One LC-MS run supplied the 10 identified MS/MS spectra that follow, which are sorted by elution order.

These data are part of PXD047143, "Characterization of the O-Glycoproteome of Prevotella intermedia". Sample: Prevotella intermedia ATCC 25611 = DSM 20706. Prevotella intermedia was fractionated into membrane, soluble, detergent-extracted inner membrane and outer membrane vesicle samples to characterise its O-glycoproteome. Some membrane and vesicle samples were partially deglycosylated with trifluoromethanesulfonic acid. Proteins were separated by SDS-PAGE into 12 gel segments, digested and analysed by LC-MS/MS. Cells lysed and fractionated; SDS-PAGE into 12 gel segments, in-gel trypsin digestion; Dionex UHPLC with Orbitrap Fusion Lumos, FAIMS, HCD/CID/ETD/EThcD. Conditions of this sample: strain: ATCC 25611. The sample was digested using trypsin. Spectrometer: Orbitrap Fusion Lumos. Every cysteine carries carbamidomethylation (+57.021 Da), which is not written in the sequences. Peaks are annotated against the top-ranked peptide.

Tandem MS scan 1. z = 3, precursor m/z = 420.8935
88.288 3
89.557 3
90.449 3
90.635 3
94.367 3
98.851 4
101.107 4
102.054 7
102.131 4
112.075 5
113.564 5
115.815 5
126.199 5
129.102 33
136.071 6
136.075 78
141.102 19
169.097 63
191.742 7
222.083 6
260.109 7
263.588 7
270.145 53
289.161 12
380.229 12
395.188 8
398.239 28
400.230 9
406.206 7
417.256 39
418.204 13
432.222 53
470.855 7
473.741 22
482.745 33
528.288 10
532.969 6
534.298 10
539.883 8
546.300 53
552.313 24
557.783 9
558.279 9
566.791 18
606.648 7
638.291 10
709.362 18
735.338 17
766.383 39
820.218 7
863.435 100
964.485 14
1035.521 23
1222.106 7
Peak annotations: {"417.256": "y3 +NRK", "546.300": "y4 +E", "709.362": "y5 +Y", "766.383": "y6 +G", "863.435": "y7 +P", "432.222": "y7^2", "964.485": "y8 +T", "482.745": "y8^2", "1035.521": "y9 +A", "566.791": "y10^2 +P", "398.239": "b4", "552.313": "b6 +PG", "557.783": "b10^2", "129.102": "y1-H2O", "400.230": "y3-NH3", "528.288": "y4-H2O", "473.741": "y8-H2O^2", "558.279": "y10-NH3^2", "380.229": "b4-H2O", "534.298": "b6-H2O", "101.107": "a1", "141.102": "internal PA-CO", "169.097": "internal PA", "270.145": "internal PAT", "102.054": "imm. E", "136.075": "imm. Y"}
Peptide: KPATPGYENRK (prob. 99%)
Chemical formula: C55H89N17O17 | Calculated mass: 1259.6622 Da | Backbone bonds with an ion: 9 of 10 | Observed mass: 1259.659 Da

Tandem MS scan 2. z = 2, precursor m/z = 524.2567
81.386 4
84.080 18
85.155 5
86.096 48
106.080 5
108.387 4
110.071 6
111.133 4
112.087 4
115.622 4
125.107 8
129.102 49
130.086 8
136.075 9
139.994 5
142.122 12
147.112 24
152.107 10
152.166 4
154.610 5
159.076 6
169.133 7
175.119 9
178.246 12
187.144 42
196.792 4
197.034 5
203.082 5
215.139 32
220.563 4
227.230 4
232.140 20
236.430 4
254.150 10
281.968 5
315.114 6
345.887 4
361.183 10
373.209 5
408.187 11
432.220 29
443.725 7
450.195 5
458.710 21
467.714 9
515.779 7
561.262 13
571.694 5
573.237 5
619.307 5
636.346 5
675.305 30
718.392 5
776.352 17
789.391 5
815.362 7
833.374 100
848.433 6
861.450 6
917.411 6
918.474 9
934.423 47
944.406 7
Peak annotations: {"175.119": "y1 +R", "232.140": "y2 +G", "361.183": "y3 +E", "432.220": "y4 +A", "561.262": "y5 +E", "675.305": "y6 +N", "776.352": "y7 +T", "833.374": "y8 +G", "934.423": "y9 +T", "467.714": "y9^2", "215.139": "b2 +LT", "373.209": "b4 +GT", "815.362": "y8-H2O", "408.187": "y8-H2O^2", "458.710": "y9-H2O^2", "254.150": "b3-H2O", "187.144": "a2", "159.076": "internal TG", "86.096": "imm. L/I", "112.087": "imm. R-NH3"}
Peptide: LTGTNEAEGR (prob. 99%)
Chemical formula: C41H70N14O18 | Calculated mass: 1046.4993 Da | Backbone bonds with an ion: 9 of 9 | Protein: Succinate--CoA ligase [ADP-forming] subunit beta (sucC, A0A1P8JJ18) | Location: 342-351 | Protein's organism: Prevotella intermedia | Observed mass: 1046.499 Da

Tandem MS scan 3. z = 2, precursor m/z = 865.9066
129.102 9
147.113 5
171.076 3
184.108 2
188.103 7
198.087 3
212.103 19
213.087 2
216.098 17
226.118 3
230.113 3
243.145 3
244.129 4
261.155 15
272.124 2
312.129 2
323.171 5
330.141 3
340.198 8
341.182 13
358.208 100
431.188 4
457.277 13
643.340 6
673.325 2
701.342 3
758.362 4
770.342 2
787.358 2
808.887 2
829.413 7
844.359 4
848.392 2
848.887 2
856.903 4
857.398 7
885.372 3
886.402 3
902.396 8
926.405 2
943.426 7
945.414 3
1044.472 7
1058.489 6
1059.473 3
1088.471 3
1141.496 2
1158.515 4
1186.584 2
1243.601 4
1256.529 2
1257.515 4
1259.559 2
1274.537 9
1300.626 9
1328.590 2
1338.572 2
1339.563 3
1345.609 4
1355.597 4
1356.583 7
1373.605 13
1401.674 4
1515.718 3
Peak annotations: {"147.113": "y1 +K", "261.155": "y2 +N", "358.208": "y3 +P", "457.277": "y4 +V", "643.340": "y6 +GE", "829.413": "y7 +W", "1058.489": "y9 +ND", "1186.584": "y10 +K", "1243.601": "y11 +G", "1300.626": "y12 +G", "1401.674": "y13 +T", "701.342": "y13^2", "1515.718": "y14 +N", "758.362": "y14^2", "808.887": "y15^2 +T", "216.098": "b2 +NT", "330.141": "b3 +N", "431.188": "b4 +T", "673.325": "b7 +GGK", "902.396": "b9 +ND", "1088.471": "b10 +W", "1274.537": "b12 +GE", "1373.605": "b13 +V", "129.102": "y1-H2O", "243.145": "y2-H2O", "244.129": "y2-NH3", "340.198": "y3-H2O", "341.182": "y3-NH3", "198.087": "b2-H2O", "312.129": "b3-H2O", "770.342": "b8-NH3", "885.372": "b9-NH3", "1256.529": "b12-H2O", "1257.515": "b12-NH3", "1355.597": "b13-H2O", "1356.583": "b13-NH3", "188.103": "a2", "1345.609": "a13", "856.903": "parent-H2O^2", "857.398": "parent-NH3^2", "184.108": "internal PN-CO", "212.103": "internal PN"}
Peptide: NTNTGGKNDWGEVPNK (prob. 99%)
Chemical formula: C72H111N23O27 | Calculated mass: 1729.8020 Da | Backbone bonds with an ion: 13 of 15 | Observed mass: 1729.799 Da

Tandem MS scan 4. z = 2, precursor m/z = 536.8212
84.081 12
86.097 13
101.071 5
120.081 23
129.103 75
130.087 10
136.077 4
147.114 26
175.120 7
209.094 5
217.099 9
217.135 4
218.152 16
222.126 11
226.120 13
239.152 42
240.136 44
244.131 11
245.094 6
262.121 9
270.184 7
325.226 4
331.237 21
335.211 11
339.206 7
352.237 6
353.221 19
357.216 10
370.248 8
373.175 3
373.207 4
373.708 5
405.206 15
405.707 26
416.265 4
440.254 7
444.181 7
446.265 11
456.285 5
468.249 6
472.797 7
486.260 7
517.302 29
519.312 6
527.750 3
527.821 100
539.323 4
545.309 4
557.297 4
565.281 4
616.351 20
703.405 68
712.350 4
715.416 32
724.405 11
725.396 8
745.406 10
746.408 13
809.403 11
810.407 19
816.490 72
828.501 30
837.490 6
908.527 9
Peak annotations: {"147.114": "y1 +K", "218.152": "y2 +A", "331.237": "y3 +L", "446.265": "y4 +D", "517.302": "y5 +A", "703.405": "y7 +SV", "816.490": "y8 +L", "472.797": "y9^2 +K", "370.248": "b3 +QKL", "129.103": "y1-H2O", "130.087": "y1-NH3", "239.152": "b2-H2O", "240.136": "b2-NH3", "352.237": "b3-H2O", "353.221": "b3-NH3", "440.254": "b4-NH3", "539.323": "b5-NH3", "724.405": "b7-H2O", "725.396": "b7-NH3", "837.490": "b8-H2O", "908.527": "b9-H2O", "101.071": "a1", "527.821": "parent-H2O^2", "373.175": "internal SVAD", "84.081": "imm. K-NH3", "86.097": "imm. L/I"}
Peptide: QKLSVADLAK (prob. 99%)
Chemical formula: C47H85N13O15 | Calculated mass: 1071.6288 Da | Backbone bonds with an ion: 8 of 9 | Observed mass: 1071.628 Da

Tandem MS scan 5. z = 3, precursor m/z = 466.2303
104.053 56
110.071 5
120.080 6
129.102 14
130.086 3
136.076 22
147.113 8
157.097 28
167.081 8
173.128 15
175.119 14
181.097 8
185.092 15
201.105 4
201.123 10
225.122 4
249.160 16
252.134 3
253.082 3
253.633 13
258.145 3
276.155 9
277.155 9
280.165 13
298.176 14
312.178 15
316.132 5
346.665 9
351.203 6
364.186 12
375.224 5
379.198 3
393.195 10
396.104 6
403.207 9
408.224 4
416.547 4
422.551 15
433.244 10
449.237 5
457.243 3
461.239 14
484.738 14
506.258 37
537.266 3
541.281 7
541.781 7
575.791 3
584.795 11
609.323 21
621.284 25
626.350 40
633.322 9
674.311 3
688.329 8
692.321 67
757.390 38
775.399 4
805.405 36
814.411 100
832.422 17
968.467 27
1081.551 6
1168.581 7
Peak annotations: {"175.119": "y1 +R", "312.178": "y2 +H", "449.237": "y3 +H", "225.122": "y3^2", "506.258": "y4 +G", "253.633": "y4^2", "621.284": "y5 +D", "692.321": "y6 +A", "346.665": "y6^2", "805.405": "y7 +I", "403.207": "y7^2", "968.467": "y8 +Y", "484.738": "y8^2", "1081.551": "y9 +L", "541.281": "y9^2", "1168.581": "y10 +S", "584.795": "y10^2", "633.322": "y11^2 +P", "422.551": "y11^3", "316.132": "b3 +MPS", "674.311": "y6-H2O", "575.791": "y10-H2O^2", "201.105": "a2", "157.097": "internal PS-CO", "167.081": "internal PS-H2O", "173.128": "internal SL-CO", "185.092": "internal PS", "201.123": "internal SL", "249.160": "internal LY-CO", "277.155": "internal LY", "280.165": "internal PSL-H2O", "298.176": "internal PSL", "364.186": "internal SLY", "461.239": "internal PSLY", "104.053": "imm. M", "110.071": "imm. H", "136.076": "imm. Y", "541.781": "y9^2+i"}
Peptide: MPSLYIADGHHR (prob. 99%)
Chemical formula: C61H93N19O17S | Calculated mass: 1395.6718 Da | Backbone bonds with an ion: 11 of 11 | Observed mass: 1395.669 Da

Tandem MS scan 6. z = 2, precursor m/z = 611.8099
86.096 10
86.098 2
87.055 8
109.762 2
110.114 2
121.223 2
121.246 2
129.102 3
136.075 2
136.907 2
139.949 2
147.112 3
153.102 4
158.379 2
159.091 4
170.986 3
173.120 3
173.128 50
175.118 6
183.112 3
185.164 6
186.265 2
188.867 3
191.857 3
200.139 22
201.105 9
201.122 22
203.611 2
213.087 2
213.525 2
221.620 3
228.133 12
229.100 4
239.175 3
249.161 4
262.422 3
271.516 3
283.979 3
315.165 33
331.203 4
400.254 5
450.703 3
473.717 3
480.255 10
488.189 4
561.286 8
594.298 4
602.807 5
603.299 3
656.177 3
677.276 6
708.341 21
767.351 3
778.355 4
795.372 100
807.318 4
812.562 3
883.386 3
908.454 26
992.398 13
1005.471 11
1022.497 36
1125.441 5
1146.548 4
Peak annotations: {"175.118": "y1 +R", "480.255": "y4 +GFT", "594.298": "y5 +N", "708.341": "y6 +N", "795.372": "y7 +S", "908.454": "y8 +I", "1022.497": "y9 +N", "201.122": "b2 +SL", "315.165": "b3 +N", "1005.471": "y9-NH3", "183.112": "b2-H2O", "173.128": "a2", "602.807": "parent-H2O^2", "603.299": "parent-NH3^2", "200.139": "internal LN-CO", "228.133": "internal LN", "86.096": "imm. L/I", "87.055": "imm. N"}
Peptide: SLNISNNGFTR (prob. 99%)
Chemical formula: C51H83N17O18 | Calculated mass: 1221.6102 Da | Backbone bonds with an ion: 7 of 10 | Observed mass: 1221.605 Da

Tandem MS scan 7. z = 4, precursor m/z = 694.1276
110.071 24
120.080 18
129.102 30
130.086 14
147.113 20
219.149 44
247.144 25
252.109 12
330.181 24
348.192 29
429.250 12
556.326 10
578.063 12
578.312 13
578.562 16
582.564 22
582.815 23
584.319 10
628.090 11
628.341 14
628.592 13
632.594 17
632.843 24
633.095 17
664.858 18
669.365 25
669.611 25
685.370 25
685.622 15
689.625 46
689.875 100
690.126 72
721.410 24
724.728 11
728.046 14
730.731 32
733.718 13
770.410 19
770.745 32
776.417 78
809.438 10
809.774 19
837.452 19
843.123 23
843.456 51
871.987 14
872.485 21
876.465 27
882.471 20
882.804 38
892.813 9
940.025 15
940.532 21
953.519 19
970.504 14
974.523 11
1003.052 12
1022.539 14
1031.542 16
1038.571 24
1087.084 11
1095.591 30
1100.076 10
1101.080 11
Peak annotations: {"147.113": "y1 +K", "721.410": "y6", "871.987": "y15^2", "953.519": "y16^2 +Y", "1003.052": "y17^2 +V", "1038.571": "y18^2 +A", "1095.591": "y19^2 +N", "730.731": "y19^3", "776.417": "y20^3 +H", "809.438": "y21^3 +V", "843.123": "y22^3 +T", "632.594": "y22^4", "669.365": "y23^4 +F", "247.144": "b2 +VF", "348.192": "b3 +T", "584.319": "b5 +VH", "970.504": "b17^2", "876.465": "b23^3", "129.102": "y1-H2O", "130.086": "y1-NH3", "1087.084": "y19-NH3^2", "330.181": "b3-H2O", "429.250": "b4-H2O", "219.149": "a2", "556.326": "a5", "689.625": "parent-H2O^4", "689.875": "parent-NH3^4", "252.109": "internal HN", "110.071": "imm. H", "120.080": "imm. F", "632.843": "y22^4+i", "633.095": "y22^4+2i", "669.611": "y23^4+i", "690.126": "parent-NH3^4+i", "809.774": "y21^3+i", "843.456": "y22^3+i", "872.485": "y15^2+i"}
Peptide: VFTVHNAVYPLREEVANLPRPSHK (prob. 90%)
Chemical formula: C126H197N37O34 | Calculated mass: 2772.4824 Da | Backbone bonds with an ion: 12 of 23 | Observed mass: 2772.481 Da

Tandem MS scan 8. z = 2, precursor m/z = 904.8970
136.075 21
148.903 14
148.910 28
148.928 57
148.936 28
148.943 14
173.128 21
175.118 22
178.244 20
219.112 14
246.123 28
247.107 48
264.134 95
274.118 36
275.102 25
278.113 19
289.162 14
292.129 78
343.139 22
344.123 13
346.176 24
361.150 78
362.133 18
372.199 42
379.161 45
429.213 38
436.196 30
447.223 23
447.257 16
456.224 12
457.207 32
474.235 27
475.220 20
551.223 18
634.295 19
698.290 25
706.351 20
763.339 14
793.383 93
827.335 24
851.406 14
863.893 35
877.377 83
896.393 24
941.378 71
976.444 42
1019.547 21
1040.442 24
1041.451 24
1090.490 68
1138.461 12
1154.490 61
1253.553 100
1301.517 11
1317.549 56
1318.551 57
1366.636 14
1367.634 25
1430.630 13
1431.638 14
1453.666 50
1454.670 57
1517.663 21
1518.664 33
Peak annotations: {"175.118": "y1 +R", "289.162": "y2 +N", "436.196": "y3 +M[+15.9949]", "551.223": "y4 +D", "698.290": "y5 +F", "827.335": "y6 +E", "941.378": "y7 +N", "1040.442": "y8 +V", "1154.490": "y9 +N", "1317.549": "y10 +Y", "1430.630": "y11 +I", "1517.663": "y12 +S", "292.129": "b2 +QY", "379.161": "b3 +S", "372.199": "y3-CH4SO", "634.295": "y5-CH4SO", "763.339": "y6-CH4SO", "877.377": "y7-CH4SO", "976.444": "y8-CH4SO", "1090.490": "y9-CH4SO", "1253.553": "y10-CH4SO", "1366.636": "y11-CH4SO", "1453.666": "y12-CH4SO", "274.118": "b2-H2O", "275.102": "b2-NH3", "361.150": "b3-H2O", "362.133": "b3-NH3", "474.235": "b4-H2O", "475.220": "b4-NH3", "264.134": "a2", "896.393": "parent-NH3^2", "136.075": "imm. Y", "1041.451": "y8+i", "1318.551": "y10+i", "1431.638": "y11+i", "1454.670": "y12-CH4SO+i", "1518.664": "y12+i"}
Peptide: QYSIYNVNEFDM[+15.9949]NR (prob. 99%)
Chemical formula: C78H113N21O27S | Calculated mass: 1807.7835 Da | Backbone bonds with an ion: 12 of 13 | Observed mass: 1807.779 Da

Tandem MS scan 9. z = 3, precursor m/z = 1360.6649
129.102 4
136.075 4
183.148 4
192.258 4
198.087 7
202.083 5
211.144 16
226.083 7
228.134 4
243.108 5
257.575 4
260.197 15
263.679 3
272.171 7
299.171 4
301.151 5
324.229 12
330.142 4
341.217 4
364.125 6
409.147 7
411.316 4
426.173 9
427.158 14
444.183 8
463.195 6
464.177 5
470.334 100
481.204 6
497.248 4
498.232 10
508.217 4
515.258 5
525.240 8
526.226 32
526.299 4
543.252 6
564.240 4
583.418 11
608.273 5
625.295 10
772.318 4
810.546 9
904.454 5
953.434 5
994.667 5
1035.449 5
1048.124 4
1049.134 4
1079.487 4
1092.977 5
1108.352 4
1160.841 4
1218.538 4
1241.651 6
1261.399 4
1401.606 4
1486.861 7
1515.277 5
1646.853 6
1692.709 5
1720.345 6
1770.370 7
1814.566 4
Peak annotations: {"260.197": "y2 +LK", "470.334": "y4 +PL", "583.418": "y5 +I", "810.546": "y7 +NI", "994.667": "y9 +AI", "1486.861": "y13", "1241.651": "y21^2", "243.108": "b2 +QN", "330.142": "b3 +S", "444.183": "b4 +N", "543.252": "b5 +V", "129.102": "y1-H2O", "226.083": "b2-NH3", "426.173": "b4-H2O", "427.158": "b4-NH3", "525.240": "b5-H2O", "526.226": "b5-NH3", "625.295": "b6-NH3", "1035.449": "b9-H2O", "515.258": "a5", "183.148": "internal IP-CO", "202.083": "internal NS", "211.144": "internal IP", "228.134": "internal IN", "299.171": "internal NAI", "301.151": "internal SNV", "324.229": "internal IIP", "341.217": "internal INI", "463.195": "internal NYNA", "136.075": "imm. Y"}
Peptide: QNSNVVM[+15.9949]YTLTTDDGRYDDEFLTNYNAINIIPLLK (prob. 90%)
Chemical formula: C180H279N45O61S | Calculated mass: 4078.9834 Da | Backbone bonds with an ion: 11 of 34 | Observed mass: 4078.973 Da

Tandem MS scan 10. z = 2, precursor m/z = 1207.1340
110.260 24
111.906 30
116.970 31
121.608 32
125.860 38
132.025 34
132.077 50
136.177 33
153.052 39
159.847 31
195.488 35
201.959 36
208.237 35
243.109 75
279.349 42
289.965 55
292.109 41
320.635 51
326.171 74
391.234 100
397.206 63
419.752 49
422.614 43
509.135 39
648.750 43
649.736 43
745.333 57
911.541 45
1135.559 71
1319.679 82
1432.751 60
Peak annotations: {"391.234": "y3 +PFK", "1135.559": "y9", "1319.679": "y11 +AL", "1432.751": "y12 +I", "243.109": "b2 +NQ", "326.171": "internal PDL", "397.206": "internal PDLA"}
Peptide: NQPDLAQTLIALCPIM[+15.9949]NIPFK (prob. 90%)
Chemical formula: C108H177N27O31S2 | Calculated mass: 2412.2545 Da | Backbone bonds with an ion: 5 of 20 | Protein: 3-phosphoshikimate 1-carboxyvinyltransferase (aroA, A0A2G8IBA8) | Location: 293-313 | Protein's organism: Prevotella intermedia | Observed mass: 2412.253 Da